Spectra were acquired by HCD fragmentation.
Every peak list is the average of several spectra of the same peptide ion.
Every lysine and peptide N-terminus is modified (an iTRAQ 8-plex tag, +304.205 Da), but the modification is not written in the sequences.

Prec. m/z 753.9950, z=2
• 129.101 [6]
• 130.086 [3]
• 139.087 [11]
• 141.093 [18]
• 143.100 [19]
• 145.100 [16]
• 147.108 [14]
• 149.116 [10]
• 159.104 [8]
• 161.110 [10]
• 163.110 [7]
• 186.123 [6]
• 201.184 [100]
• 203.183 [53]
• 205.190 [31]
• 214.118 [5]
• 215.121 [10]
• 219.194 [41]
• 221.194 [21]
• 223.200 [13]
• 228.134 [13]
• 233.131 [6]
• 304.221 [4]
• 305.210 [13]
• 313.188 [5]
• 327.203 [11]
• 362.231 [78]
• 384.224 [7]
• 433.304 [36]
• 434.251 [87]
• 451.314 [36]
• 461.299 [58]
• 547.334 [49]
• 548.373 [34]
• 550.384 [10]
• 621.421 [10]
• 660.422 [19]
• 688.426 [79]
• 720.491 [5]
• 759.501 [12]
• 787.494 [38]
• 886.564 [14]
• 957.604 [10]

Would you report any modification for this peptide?
No.

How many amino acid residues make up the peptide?
Length: 9 residues.

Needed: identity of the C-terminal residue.
Residue: lysine (K).

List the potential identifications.
GVLNVVAVK, probability 0.99

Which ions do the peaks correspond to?
451.314  y1
550.384  y2
621.421  y3
720.491  y4
362.231  b1
461.299  b2
688.426  b4
787.494  b5
886.564  b6
957.604  b7
433.304  a2
660.422  a4
759.501  a5
313.188  int. NVV
327.203  int. VLN
384.224  int. NVVA
305.210  intact tag

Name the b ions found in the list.
b1, b2, b4, b5, b6 and b7.

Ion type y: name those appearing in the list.
y1, y2, y3 and y4.

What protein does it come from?
Chaperonin 60 subunit alpha 1, chloroplastic (CPN60A1, P21238), residues 313 to 321.

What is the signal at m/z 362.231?
The m/z 362.231 peak is b1, meaning the first residue (G), charge 1+.